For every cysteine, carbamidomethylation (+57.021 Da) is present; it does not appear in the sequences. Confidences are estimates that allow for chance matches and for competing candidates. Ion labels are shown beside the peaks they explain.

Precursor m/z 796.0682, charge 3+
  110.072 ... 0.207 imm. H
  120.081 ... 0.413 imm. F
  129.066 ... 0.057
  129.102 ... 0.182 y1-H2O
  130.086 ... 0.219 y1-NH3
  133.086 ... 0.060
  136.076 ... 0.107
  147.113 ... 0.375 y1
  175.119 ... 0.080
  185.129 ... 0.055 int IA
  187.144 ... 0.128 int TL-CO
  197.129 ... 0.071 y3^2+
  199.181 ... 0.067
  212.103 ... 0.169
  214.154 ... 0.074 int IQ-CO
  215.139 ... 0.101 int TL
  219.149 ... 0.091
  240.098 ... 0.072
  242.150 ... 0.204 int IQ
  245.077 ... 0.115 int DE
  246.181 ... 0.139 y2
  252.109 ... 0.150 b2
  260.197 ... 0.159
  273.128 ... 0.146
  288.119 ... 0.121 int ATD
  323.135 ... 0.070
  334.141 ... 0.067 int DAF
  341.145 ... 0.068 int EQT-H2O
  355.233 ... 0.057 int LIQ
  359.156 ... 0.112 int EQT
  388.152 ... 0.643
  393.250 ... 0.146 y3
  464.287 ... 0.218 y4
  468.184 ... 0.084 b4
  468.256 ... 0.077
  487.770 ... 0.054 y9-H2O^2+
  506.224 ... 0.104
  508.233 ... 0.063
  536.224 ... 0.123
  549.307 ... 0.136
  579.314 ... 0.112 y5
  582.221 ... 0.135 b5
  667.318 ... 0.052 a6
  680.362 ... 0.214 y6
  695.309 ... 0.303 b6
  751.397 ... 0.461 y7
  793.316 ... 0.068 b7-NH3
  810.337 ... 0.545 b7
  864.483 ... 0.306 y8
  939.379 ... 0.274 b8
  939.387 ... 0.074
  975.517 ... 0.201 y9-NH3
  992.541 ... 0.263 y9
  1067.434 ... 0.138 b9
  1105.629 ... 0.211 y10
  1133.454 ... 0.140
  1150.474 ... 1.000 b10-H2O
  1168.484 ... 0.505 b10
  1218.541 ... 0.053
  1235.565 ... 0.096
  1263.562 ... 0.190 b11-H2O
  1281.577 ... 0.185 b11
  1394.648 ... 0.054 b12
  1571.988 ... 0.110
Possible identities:
1. HNTDNLDEQTLIQIATDAFVK (prob. 99%)
Elemental formula: C103H164N28O37
Theoretical neutral mass: 2385.1812 Da
Precursor error: +0.6 ppm
Explained intensity: 76%
Cleavages seen: 18 of 20
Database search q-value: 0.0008
Residues the ladder does not order: H1-N2, T3-D4

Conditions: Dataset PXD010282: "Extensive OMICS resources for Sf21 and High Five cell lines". Species listed for the study: Spodoptera frugiperda and Trichoplusia ni. The protein sample was treated with trypsin for digestion. Fragment m/z values are singly charged equivalents where a charge could be assigned, and as recorded otherwise.